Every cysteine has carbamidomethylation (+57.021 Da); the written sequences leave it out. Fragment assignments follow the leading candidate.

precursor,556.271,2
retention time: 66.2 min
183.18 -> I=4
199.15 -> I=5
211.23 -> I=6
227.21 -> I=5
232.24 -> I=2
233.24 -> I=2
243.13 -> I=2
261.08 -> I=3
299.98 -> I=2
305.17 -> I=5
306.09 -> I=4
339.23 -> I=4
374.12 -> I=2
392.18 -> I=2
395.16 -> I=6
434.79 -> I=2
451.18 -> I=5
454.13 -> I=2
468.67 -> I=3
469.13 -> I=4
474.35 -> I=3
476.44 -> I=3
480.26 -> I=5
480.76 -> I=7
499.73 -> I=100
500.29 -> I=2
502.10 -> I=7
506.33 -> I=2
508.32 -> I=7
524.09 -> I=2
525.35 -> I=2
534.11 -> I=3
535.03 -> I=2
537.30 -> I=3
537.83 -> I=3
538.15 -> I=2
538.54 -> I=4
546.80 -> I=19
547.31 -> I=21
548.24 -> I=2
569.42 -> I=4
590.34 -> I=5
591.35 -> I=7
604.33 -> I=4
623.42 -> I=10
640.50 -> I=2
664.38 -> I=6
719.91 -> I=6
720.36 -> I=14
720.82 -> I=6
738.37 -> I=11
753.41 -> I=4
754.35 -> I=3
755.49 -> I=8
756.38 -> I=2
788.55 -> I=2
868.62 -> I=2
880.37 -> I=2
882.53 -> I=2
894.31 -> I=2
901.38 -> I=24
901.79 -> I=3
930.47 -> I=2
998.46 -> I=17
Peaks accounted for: 232.24 is y2 +GR, 395.16 is y3 +Y, 508.32 is y4 +I, 623.42 is y5 +D, 738.37 is y6 +D, 901.38 is y7 +Y, 998.46 is y8 +P, 499.73 is y8^2, 211.23 is b2 +IP, 604.33 is b5 +YDD, 880.37 is b7 +IY, 720.36 is y6-H2O, 183.18 is a2, 547.31 is parent-H2O^2
Match: IPYDDIYGR
Est. probability: 0.99
Modifications: none | Formula: C51H74N12O16 | Theoretical neutral mass: 1110.5346 Da | Backbone bonds with an ion: 7 of 8 | Source protein: Calmodulin (AB1Y20_003034, A0AB34JAQ5) | Species: Prymnesium parvum | Observed mass: 1110.527 Da

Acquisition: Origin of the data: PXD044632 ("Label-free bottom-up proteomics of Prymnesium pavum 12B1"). Sample: Prymnesium parvum. Recorded for this sample: strain: 12B1; material: lyophilized cell pellet; extract: tryptic peptides (urea/SDS lysate). Protease: trypsin. Acquired on Orbitrap Fusion with CID. MS2 resolution: low (0.5 m/z tolerance).